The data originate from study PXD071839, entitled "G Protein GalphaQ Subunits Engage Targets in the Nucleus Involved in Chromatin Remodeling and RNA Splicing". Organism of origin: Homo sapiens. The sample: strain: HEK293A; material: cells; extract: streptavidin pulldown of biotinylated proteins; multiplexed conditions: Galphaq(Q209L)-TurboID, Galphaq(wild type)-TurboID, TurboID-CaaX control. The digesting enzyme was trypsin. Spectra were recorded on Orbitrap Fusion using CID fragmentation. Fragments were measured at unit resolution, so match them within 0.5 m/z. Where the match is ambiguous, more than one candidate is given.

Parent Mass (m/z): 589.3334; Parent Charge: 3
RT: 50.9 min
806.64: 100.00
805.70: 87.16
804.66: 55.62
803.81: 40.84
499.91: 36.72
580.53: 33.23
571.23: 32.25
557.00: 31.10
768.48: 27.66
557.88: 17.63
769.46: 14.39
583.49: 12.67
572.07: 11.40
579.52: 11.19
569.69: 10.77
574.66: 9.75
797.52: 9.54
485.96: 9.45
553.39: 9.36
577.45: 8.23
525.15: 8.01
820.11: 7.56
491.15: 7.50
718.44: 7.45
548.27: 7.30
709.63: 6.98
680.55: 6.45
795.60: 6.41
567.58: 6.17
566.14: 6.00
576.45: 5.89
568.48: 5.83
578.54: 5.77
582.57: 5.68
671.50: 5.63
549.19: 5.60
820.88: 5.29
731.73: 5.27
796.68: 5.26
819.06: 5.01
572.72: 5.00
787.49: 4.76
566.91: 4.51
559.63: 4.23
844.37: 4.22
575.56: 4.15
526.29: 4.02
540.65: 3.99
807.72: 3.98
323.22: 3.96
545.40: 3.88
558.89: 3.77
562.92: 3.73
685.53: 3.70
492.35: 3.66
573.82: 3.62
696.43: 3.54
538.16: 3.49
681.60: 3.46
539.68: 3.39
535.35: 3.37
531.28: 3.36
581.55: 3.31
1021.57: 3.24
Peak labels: 768.48 -> y(7); 499.91 -> b(3)(2+) +[TMTpro]-TC[Carbamidomethyl]K[TMTpro]; 583.49 -> precursor-H2O(3+); 769.46 -> y(7)+i
Peptide: [TMTpro]-TC[Carbamidomethyl]K[TMTpro]PPPQSSR, 98%
PTMs: a TMTpro tag on the N-terminus, carbamidomethylation on C2 and a TMTpro tag on K3
Calculated monoisotopic mass: 1764.9802 Da
Precursor error: -1.0 ppm
Cleavages seen: 1 of 9
Organism: Homo sapiens
Measured neutral mass: 1764.978 Da